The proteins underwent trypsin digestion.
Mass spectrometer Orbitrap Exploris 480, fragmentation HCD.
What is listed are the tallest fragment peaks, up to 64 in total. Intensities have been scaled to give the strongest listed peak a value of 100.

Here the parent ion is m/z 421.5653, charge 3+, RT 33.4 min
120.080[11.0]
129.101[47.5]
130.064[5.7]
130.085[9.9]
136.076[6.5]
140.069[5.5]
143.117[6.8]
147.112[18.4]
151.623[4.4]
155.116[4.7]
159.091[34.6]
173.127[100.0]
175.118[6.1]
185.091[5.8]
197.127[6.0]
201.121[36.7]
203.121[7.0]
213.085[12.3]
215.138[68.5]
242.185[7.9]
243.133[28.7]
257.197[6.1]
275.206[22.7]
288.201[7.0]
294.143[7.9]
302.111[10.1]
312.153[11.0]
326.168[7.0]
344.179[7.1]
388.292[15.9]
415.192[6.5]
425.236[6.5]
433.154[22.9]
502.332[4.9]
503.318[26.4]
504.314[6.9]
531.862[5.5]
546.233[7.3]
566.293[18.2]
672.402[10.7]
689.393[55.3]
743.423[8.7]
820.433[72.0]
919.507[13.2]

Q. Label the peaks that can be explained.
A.
* 129.101 = y1-H2O+
* 130.085 = y1-NH3+
* 147.112 = y1+
* 159.091 = immonium W
* 173.127 = internal TV-CO
* 201.121 = internal TV
* 215.138 = a2+
* 242.185 = internal IK
* 243.133 = b2+
* 257.197 = y2-H2O+
* 275.206 = y2+
* 302.111 = internal WD
* 326.168 = b3-H2O+
* 344.179 = b3+
* 388.292 = y3+
* 415.192 = internal WDI
* 425.236 = b4-H2O+
* 433.154 = internal MWD
* 503.318 = y4+
* 546.233 = internal MWDI
* 566.293 = y9-H2O++
* 689.393 = y5+
* 820.433 = y6+
* 919.507 = y7+

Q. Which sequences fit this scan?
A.
#1 LETVMWDIKK (0.99)

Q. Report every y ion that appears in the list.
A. y1, y2, y3, y4, y5, y6 and y7.

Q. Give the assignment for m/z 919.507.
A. You are looking at y7+ at m/z 919.507, which corresponds to the last 7 residues (VMWDIKK), charge 1+.